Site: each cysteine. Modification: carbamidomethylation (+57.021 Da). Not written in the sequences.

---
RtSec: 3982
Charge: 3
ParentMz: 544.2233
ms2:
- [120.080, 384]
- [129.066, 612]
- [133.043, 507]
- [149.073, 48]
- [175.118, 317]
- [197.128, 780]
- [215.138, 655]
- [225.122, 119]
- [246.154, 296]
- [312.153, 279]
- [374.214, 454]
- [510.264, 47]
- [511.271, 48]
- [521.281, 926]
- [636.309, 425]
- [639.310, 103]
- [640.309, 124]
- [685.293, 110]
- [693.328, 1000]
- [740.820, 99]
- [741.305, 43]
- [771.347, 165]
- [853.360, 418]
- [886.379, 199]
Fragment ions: y6 (693.328), y4 (521.281), a2 (215.138), imm C(cam) (133.043), y3 (374.214), y5 (636.309), y7 (853.360), imm F (120.080), y1 (175.118), y2 (246.154), b3-H2O (312.153), b2-H2O (225.122)
Hits:
1. EISSCSNCGDFQAR: 99%
Modified residues: only the fixed ones
Molecular formula: C63H99N21O26S2
Theoretical neutral mass: 1629.6512 Da
Precursor mass error: -1.9 ppm
Bond coverage: 7 of 13
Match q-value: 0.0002
Protein match: Serine--tRNA ligase (serS, Q88FT2)
Position in protein: 351-364
Species: Pseudomonas putida
Observed mass: 1629.648 Da
Order not shown by the fragments: E1-N7

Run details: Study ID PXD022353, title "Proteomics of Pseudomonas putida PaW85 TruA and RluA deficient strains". organism=Pseudomonas putida KT2440. Sample conditions: strain: PaW85 (KT2440 isogenic); material: whole cells; genotype: rluA deletion; medium: M9 glucose + casamino acids; time: mid-log phase. The digest was prepared with trypsin. Source instrument: LTQ Orbitrap XL.